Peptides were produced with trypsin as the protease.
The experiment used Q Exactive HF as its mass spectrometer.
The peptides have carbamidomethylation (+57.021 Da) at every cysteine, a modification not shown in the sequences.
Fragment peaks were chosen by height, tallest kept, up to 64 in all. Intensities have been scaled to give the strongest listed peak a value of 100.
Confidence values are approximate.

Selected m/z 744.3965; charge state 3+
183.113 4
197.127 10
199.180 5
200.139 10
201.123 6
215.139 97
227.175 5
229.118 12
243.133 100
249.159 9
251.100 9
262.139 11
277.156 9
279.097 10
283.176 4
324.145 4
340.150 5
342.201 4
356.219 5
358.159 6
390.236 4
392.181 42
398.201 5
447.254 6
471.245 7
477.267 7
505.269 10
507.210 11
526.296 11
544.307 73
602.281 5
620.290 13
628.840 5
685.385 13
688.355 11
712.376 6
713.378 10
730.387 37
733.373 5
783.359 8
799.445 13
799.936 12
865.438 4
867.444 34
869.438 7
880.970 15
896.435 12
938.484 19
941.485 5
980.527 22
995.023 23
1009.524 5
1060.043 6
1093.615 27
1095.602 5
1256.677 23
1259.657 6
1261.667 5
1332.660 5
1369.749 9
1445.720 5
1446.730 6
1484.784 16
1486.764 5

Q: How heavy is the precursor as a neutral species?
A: Subtract 1.00728 from the m/z and multiply the result by 3: 2230.168 Da.

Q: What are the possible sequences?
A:
#1 LELDYLDLYLIHWPGKDK: 99%

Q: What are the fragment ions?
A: 199.180 int LI-CO, 201.123 int LD-CO, 215.139 a2, 227.175 int LI, 229.118 int LD, 243.133 b2, 249.159 int YL-CO, 251.100 int DY-CO, 262.139 y2, 277.156 int YL, 279.097 int DY, 283.176 int PGK, 324.145 int HW, 340.150 int ELD-H2O, 342.201 int LDL, 356.219 b3, 358.159 int ELD, 390.236 y3, 392.181 int LDY, 398.201 int PGKD, 447.254 y4, 471.245 b4, 507.210 int DYLD, 526.296 y5-H2O, 544.307 y5, 628.840 y10++, 685.385 y11++, 712.376 y6-H2O, 730.387 y6, 799.445 y13++, 867.444 y7, 880.970 y14++, 938.484 y15++, 980.527 y8, 995.023 y16++, 1093.615 y9, 1256.677 y10, 1369.749 y11, 1484.784 y12

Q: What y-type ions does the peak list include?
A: y2, y3, y4, y5, y6, y7, y8, y9, y10, y11, y12, y13, y14, y15 and y16.

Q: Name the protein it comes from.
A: Glyoxal/methylglyoxal reductase (BATR1942_14645, A0ABM5M157), residues 101 to 118.